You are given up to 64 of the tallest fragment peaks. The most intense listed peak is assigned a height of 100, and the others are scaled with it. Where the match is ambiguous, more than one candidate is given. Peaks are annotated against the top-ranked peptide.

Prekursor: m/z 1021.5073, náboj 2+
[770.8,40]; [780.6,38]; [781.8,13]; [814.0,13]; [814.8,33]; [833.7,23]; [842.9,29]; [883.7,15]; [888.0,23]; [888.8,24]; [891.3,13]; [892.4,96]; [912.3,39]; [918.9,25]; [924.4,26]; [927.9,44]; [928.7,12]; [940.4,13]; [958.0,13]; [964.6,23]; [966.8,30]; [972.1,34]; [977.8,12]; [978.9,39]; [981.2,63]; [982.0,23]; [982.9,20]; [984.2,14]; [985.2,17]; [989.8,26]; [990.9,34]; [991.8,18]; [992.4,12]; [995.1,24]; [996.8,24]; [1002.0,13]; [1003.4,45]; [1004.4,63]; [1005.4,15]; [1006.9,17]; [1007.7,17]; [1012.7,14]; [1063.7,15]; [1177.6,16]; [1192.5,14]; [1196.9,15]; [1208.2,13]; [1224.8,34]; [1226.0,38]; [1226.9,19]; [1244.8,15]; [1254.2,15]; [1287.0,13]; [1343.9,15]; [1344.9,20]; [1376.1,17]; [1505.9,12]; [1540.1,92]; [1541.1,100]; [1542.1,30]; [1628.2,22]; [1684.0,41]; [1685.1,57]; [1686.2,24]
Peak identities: 780.6 -> y6, 966.8 -> y8, 1196.9 -> y10, 1343.9 -> y11, 1540.1 -> y13, 770.8 -> y13++, 1684.0 -> y15, 892.4 -> y16++, 927.9 -> y17++, 1244.8 -> b13-H2O, 1012.7 -> precursor-H2O++, 1541.1 -> y13 isotope
Interpretation: TSAVGSPVM[Oxidation]ETSVLELDYK, 99%
PTMs: oxidation on M9; Monoisotopic mass: 2040.9925 Da; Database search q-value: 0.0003

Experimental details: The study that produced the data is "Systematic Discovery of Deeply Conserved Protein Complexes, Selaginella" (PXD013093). Organism(s): Selaginella moellendorffii. Digestion: trypsin. Data acquired on Orbitrap Fusion Lumos. Expect fragment mass errors of up to 0.5 m/z.